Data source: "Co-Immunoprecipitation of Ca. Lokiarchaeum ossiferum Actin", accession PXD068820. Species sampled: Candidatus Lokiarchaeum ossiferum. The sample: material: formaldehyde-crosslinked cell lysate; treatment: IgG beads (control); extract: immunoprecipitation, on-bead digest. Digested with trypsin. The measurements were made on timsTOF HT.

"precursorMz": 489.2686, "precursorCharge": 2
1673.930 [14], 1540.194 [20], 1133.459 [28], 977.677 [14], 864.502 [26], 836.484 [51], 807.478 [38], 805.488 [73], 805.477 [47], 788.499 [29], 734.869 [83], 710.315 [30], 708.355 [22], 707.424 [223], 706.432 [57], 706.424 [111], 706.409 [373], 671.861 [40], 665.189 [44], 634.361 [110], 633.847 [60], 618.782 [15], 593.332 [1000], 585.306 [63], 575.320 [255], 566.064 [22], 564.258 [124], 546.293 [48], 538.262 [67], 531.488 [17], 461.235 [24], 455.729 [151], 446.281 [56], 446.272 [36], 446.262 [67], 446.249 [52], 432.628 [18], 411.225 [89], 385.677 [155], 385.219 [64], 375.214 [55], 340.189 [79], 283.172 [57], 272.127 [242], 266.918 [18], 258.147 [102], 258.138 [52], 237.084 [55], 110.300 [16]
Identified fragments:
m/z 446.262: y(4)
m/z 593.332: y(5) +F
m/z 706.409: y(6) +I
m/z 805.477: y(7) +V
m/z 272.127: b(3) +DGV
m/z 258.147: y(2)-H2O
m/z 575.320: y(5)-H2O
m/z 585.306: b(6)-H2O
First choice: DGVIFAVEK - 95%
Chemical formula: C45H72N10O14 | Calculated mass: 976.5229 Da | Mass error: -0.3 ppm | Matched intensity: 48% | Bond coverage: 4 of 8 | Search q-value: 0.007 | Species: Candidatus Lokiarchaeum | Precursor neutral mass: 976.523 Da | Order taken from the database: D1-G2, A6-K9